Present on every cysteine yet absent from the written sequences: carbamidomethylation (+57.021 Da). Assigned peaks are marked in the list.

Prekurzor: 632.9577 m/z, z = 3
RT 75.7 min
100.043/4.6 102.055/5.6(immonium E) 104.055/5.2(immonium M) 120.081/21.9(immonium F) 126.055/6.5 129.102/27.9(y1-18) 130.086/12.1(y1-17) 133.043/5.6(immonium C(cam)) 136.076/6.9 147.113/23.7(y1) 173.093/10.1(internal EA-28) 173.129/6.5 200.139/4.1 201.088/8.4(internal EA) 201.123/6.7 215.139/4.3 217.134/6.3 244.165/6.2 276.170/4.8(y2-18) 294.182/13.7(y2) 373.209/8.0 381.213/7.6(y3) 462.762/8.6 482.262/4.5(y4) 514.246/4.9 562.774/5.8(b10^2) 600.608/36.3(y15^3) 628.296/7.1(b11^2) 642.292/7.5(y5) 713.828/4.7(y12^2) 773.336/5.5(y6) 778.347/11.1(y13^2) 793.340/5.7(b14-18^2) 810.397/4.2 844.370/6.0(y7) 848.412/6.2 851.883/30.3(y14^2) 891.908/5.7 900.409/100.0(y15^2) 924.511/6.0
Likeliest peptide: PPFERPEAEAMCTSFK [99%]
PTMs: only the fixed ones
Chemical formula: C83H125N21O26S2
Theoretical neutral mass: 1895.8546 Da
Precursor mass error: -1.8 ppm
Matched intensity: 80%
Bond coverage: 11 of 15
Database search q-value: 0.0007
Protein match: Albumin (Alb, P07724)
Position in protein: 137-152
Species: Mus musculus
Observed mass: 1895.851 Da
Order taken from the database: R5-E9

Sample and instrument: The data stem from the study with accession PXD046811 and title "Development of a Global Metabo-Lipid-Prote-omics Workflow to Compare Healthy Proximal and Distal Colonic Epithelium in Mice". Sample source (organism): Mus musculus. The sample: genotype: wild type; health: healthy. Protein digestion was performed with trypsin. Peptides were fragmented with HCD and the spectra were recorded on Q Exactive HF-X.